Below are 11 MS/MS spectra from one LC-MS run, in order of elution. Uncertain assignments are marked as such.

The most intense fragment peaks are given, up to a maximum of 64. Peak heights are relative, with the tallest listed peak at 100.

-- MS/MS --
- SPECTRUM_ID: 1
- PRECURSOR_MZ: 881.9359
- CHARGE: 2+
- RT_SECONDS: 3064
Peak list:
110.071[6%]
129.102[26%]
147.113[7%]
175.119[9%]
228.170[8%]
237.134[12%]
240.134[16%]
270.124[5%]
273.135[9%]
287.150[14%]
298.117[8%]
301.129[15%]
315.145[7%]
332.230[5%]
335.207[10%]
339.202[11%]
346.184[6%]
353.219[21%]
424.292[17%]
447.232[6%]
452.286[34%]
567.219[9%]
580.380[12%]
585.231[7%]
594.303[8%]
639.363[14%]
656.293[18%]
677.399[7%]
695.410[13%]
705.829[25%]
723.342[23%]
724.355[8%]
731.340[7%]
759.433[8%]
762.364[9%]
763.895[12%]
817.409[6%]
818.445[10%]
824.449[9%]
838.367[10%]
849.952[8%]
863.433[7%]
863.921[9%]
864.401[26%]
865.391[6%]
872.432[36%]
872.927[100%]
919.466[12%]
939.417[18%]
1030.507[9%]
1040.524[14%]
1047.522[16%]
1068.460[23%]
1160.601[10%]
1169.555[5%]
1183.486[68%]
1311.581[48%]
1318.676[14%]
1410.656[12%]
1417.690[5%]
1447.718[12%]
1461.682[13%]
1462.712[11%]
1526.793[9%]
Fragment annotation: 147.113 y1+; 332.230 y3+; 759.433 y7+; 919.466 y8+; 1047.522 y9+; 1160.601 y10+; 1318.676 y12+; 1447.718 y13+; 724.355 y13++; 817.409 y14++; 315.145 b2+; 129.102 y1-H2O+; 1030.507 y9-NH3+; 298.117 b2-NH3+; 585.231 b5-NH3+; 287.150 a2+; 872.432 parent-H2O++; 872.927 parent-NH3++
Best match: QWEGTIQC[Carbamidomethyl]GLEQGKK with an M+1 precursor (confidence 99%)

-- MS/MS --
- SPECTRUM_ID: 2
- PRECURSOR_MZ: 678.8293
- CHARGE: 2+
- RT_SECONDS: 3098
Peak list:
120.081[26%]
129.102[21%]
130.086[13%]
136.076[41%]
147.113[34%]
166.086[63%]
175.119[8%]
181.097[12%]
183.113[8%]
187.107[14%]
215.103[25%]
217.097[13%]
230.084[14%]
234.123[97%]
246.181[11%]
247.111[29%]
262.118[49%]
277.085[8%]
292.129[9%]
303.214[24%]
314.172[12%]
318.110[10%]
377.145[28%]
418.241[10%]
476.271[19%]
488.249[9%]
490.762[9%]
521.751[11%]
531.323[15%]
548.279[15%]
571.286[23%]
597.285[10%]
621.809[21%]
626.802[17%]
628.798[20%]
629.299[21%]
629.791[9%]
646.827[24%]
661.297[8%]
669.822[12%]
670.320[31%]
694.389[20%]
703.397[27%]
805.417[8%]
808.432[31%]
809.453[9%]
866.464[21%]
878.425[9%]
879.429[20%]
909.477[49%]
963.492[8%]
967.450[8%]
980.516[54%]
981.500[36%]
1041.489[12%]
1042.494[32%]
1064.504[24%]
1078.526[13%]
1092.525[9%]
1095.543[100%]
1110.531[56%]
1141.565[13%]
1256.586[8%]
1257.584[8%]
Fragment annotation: 147.113 y1+; 246.181 y2+; 476.271 y4+; 703.397 y7+; 866.464 y8+; 1110.531 y10+; 247.111 b2+; 129.102 y1-H2O+; 130.086 y1-NH3+; 1092.525 y10-H2O+; 183.113 b2-CH4SO+; 646.827 parent-CH4SO++; 669.822 parent-H2O++; 292.129 internal-YGA; 136.076 immonium Y
Best match: VM[Oxidation]EDYGAVTEVK (confidence 90%)
Precursor mass error: +11.9 ppm | Protein match: RNA-binding protein (DWX27_21715, A0AAQ0LKS0)
Another precursor seems to contribute: NFDATNYIDRK, charge 2, m/z 678.83; its peaks: 262.118 b2+; 303.214 y2+; 377.145 b3+; 418.241 y3+; 531.323 y4+; 694.389 y5+; 808.432 y6+; 909.477 y7+; 980.516 y8+; 1095.543 y9+

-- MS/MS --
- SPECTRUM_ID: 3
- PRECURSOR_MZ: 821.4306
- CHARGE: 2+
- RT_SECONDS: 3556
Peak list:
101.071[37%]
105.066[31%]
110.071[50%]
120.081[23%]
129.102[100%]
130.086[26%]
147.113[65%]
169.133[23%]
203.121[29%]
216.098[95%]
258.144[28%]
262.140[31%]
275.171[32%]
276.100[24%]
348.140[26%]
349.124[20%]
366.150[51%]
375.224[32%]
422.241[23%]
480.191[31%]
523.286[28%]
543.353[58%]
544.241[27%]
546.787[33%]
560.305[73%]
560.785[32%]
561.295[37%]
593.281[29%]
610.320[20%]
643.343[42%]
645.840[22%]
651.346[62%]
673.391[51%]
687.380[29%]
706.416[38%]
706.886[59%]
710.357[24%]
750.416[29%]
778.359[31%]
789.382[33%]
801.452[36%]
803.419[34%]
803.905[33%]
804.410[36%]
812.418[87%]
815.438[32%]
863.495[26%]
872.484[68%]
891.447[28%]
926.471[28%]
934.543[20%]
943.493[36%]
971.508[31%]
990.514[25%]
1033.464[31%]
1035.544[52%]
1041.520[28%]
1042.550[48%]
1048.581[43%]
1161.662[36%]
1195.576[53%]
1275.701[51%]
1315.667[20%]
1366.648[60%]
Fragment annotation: 147.113 y1+; 275.171 y2+; 422.241 y3+; 523.286 y4+; 651.346 y6+; 750.416 y7+; 863.495 y8+; 934.543 y9+; 1048.581 y10+; 1161.662 y11+; 1275.701 y12+; 706.886 y13++; 366.150 b3+; 480.191 b4+; 593.281 b5+; 778.359 b7+; 891.447 b8+; 990.514 b9+; 610.320 b12++; 129.102 y1-H2O+; 130.086 y1-NH3+; 258.144 y2-NH3+; 348.140 b3-H2O+; 349.124 b3-NH3+; 812.418 parent-NH3++; 101.071 immonium Q; 110.071 immonium H; 120.081 immonium F
Best match: NNHNLNALVGATFQK with an M+1 precursor (confidence 99%)

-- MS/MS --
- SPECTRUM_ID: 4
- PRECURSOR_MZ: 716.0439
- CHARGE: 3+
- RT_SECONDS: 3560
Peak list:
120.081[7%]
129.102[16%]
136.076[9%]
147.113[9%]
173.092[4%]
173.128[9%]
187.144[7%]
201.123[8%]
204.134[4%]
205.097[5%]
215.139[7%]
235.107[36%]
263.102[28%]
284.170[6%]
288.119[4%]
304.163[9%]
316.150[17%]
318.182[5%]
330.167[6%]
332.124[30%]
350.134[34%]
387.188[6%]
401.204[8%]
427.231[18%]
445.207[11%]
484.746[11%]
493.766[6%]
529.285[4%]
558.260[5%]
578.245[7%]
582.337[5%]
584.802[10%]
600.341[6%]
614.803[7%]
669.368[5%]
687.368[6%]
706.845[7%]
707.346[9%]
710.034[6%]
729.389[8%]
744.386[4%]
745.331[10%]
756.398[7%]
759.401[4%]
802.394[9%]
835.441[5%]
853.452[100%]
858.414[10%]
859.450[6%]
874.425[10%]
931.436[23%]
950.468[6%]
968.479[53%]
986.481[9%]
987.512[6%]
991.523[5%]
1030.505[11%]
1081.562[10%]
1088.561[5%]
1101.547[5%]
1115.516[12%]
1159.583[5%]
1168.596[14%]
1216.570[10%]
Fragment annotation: 304.163 y2+; 759.401 y6+; 874.425 y7+; 987.512 y8+; 1088.561 y9+; 1159.583 y10+; 600.341 b6+; 729.389 b7+; 493.766 b9++; 529.285 b10++; 986.481 y18-NH3++; 582.337 b6-H2O+; 710.034 parent-NH3+++
Best match: RAGLTTEKEATIDNIIDER with an M+1 precursor (confidence 90%)

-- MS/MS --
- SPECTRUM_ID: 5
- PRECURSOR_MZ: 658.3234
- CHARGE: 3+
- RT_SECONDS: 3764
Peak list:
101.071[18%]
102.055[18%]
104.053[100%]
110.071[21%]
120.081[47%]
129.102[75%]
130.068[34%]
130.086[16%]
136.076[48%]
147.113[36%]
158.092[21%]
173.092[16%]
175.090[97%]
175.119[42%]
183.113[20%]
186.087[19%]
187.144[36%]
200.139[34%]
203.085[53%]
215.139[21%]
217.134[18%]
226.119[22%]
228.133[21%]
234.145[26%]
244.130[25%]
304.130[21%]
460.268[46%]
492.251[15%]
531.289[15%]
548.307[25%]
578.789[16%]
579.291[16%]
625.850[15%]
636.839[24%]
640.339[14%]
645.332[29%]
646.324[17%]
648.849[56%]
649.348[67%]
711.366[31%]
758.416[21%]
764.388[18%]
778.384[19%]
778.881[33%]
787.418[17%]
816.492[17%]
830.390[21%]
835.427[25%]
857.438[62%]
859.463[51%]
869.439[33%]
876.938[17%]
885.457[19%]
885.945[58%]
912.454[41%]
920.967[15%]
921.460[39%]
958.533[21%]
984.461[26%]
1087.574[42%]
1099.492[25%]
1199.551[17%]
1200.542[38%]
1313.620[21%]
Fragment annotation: 147.113 y1+; 234.145 y2+; 548.307 y5+; 711.366 y6+; 869.439 y8+; 984.461 y9+; 1099.492 y10+; 1200.542 y11+; 1313.620 y12+; 778.881 y14++; 835.427 y15++; 885.945 y16++; 921.460 y17++; 203.085 b2+; 304.130 b3+; 129.102 y1-H2O+; 130.086 y1-NH3+; 876.938 y16-H2O++; 912.454 y17-H2O++; 857.438 b8-NH3+; 175.090 a2+; 173.092 internal-AT; 187.144 internal-TI-CO; 200.139 internal-NL-CO; 215.139 internal-TI; 228.133 internal-NL; 244.130 internal-DK; 104.053 immonium M; 136.076 immonium Y
Best match: MATIDKLTN[Deamidated]DGTYSNLSK (confidence 98%)
Precursor mass error: +1.2 ppm

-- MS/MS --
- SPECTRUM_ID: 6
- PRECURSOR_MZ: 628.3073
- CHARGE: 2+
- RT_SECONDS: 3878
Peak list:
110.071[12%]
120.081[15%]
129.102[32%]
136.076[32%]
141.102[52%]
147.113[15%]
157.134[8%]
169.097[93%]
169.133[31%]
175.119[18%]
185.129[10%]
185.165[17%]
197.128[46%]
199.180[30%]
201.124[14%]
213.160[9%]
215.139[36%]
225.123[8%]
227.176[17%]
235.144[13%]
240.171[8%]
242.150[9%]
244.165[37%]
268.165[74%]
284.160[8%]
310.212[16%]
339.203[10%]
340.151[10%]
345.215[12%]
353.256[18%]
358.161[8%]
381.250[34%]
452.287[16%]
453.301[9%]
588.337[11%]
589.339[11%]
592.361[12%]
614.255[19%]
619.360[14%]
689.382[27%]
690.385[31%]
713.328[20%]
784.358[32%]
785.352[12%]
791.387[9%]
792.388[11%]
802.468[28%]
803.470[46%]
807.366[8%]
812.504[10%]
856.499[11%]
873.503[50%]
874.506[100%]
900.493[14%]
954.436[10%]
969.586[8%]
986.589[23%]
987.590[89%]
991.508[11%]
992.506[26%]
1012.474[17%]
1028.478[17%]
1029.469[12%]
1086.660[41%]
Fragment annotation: 147.113 y1+; 614.255 y5+; 713.328 y6+; 784.358 y7+; 1012.474 y9+; 358.161 b3+; 129.102 y1-H2O+; 225.123 b2-H2O+; 340.151 b3-H2O+; 215.139 a2+; 136.076 immonium Y
Best match: EIDLAVSC[Carbamidomethyl]YGK with an M+1 precursor (confidence 90%)

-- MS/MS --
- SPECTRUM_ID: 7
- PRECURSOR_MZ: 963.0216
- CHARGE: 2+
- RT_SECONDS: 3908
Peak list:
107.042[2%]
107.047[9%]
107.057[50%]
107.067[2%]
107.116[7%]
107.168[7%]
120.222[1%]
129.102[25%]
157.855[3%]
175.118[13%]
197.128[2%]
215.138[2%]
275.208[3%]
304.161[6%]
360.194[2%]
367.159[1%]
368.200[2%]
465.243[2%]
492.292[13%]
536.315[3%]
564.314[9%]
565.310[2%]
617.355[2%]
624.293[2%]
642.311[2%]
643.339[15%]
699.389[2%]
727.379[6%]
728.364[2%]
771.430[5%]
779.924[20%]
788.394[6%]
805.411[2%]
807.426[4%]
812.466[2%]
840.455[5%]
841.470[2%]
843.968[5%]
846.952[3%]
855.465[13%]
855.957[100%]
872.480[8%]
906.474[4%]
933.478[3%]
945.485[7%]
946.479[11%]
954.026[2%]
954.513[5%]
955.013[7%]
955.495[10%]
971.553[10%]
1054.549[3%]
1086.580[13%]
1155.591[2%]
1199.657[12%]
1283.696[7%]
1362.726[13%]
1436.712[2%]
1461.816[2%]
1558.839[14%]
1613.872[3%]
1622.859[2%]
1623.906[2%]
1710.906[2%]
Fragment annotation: 275.208 y2+; 617.355 y6+; 807.426 y16++; 1710.906 y17+; 855.957 y17++; 906.474 y18++; 215.138 b2+; 1436.712 b15+; 129.102 y1-H2O+; 564.314 y11-NH3++; 846.952 y17-H2O++; 197.128 b2-H2O+; 954.026 parent-H2O++; 954.513 parent-NH3++; 367.159 internal-PPGD; 955.013 parent-NH3++ isotope
Best match: ITPPGDAEN[Deamidated]VLTVGAVDKK (confidence 25%) or something else (confidence 75%)

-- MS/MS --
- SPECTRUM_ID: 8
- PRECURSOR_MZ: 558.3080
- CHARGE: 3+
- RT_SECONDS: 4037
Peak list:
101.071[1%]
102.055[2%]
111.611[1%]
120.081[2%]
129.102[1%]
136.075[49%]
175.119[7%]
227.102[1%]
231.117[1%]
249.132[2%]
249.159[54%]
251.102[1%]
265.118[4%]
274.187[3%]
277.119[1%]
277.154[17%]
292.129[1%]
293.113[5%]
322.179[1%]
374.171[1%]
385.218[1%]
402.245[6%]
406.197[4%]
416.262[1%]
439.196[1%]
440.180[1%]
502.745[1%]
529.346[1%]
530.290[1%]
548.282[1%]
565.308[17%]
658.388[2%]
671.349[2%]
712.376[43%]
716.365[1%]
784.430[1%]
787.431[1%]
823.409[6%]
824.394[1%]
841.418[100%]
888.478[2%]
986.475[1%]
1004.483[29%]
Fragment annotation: 175.119 y1+; 416.262 y3+; 529.346 y4+; 658.388 y5+; 787.431 y6+; 888.478 y7+; 671.349 b6+; 784.430 b7+; 101.071 immonium Q; 102.055 immonium E
Best match: SAERNLLTEEILQR with an M+1 precursor (confidence 90%)
Protein match: Tyrosine--tRNA ligase (tyrS, A0A414KYQ1)

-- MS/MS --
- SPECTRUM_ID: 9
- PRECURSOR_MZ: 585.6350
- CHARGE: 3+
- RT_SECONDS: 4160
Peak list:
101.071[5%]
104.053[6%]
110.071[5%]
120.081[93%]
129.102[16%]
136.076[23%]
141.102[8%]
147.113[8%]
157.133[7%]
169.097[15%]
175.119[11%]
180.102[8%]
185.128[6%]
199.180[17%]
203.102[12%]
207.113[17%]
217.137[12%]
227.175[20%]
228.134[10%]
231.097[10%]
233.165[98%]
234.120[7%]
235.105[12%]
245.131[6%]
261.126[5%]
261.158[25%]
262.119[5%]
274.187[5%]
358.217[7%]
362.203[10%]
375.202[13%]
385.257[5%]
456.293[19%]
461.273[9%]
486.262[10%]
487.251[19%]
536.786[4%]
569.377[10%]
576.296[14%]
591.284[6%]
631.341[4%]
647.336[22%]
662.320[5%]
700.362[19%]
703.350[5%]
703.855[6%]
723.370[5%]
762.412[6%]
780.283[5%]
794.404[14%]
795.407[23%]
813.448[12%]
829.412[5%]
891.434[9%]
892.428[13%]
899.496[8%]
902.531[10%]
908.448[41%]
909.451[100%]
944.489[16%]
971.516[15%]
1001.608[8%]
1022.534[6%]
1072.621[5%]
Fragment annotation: 175.119 y1+; 971.516 y8+; 486.262 y8++; 536.786 y9++; 703.350 y12++; 235.105 b2+; 207.113 a2+; 120.081 immonium F; 136.076 immonium Y; 703.855 y12++ isotope
Best match: AYIAFDTPEELEAKR with an M+2 precursor (confidence 60%) or something else (confidence 40%)

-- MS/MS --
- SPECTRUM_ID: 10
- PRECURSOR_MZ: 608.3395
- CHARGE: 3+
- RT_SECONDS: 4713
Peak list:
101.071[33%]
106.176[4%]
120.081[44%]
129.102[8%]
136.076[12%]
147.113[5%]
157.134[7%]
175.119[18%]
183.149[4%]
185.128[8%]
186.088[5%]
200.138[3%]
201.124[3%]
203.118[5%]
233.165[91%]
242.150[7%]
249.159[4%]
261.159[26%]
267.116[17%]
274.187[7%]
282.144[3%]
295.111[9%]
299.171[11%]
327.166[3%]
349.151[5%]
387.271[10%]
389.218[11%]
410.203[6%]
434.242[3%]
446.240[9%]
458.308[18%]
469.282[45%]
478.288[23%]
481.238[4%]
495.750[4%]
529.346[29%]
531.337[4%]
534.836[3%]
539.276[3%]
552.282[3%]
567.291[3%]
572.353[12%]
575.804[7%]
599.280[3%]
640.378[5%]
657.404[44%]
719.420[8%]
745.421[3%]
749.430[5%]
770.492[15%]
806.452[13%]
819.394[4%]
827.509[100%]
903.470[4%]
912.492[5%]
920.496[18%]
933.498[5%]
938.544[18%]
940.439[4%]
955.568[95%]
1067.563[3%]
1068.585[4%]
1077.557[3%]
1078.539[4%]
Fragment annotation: 175.119 y1+; 458.308 y4+; 749.430 y6+; 912.492 y7+; 101.071 immonium Q; 136.076 immonium Y
Best match: NTRGPIASIYYQGLLR with an M+1 precursor (confidence 45%) or something else (confidence 55%)

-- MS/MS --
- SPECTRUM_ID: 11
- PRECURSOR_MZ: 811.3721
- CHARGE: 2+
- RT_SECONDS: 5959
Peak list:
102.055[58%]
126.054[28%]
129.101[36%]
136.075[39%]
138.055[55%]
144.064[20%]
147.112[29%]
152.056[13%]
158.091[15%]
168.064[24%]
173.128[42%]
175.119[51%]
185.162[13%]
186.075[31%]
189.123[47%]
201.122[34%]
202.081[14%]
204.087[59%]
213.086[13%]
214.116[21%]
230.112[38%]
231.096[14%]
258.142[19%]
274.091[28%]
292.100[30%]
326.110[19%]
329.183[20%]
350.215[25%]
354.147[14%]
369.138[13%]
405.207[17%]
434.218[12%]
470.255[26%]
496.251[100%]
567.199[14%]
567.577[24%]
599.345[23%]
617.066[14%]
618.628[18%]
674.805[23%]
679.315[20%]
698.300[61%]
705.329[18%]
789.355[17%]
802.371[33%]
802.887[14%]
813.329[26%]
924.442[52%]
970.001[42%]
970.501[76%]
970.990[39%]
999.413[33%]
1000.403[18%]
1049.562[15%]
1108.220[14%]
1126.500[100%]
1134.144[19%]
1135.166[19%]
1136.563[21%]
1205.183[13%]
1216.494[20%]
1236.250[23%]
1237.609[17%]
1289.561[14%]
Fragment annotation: 175.119 y1+; 496.251 y4+; 698.300 y6+; 813.329 y7+; 999.413 y8+; 354.147 b3+; 405.207 b6++; 924.442 b7+; 1126.500 b9+; 1289.561 b10+; 158.091 y1-NH3+; 674.805 y11-NH3++; 802.371 parent-H2O++; 136.075 immonium Y
Best match: C[Pyro-carbamidomethyl]LPLRWDSDYTGR (confidence 70%) or something else (confidence 30%)

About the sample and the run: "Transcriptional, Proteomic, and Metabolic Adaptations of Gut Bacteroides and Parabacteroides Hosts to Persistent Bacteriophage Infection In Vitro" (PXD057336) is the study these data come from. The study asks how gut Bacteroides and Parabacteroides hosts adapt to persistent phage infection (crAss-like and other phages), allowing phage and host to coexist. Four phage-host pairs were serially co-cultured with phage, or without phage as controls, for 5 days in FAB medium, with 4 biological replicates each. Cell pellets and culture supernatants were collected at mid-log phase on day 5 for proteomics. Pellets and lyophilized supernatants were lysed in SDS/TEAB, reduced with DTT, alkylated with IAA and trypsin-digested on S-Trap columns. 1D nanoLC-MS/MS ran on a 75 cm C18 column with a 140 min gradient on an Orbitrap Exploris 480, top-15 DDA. The peptides come from proteins digested with trypsin. The mass spectrometer used was Orbitrap Exploris 480, with HCD as the fragmentation method.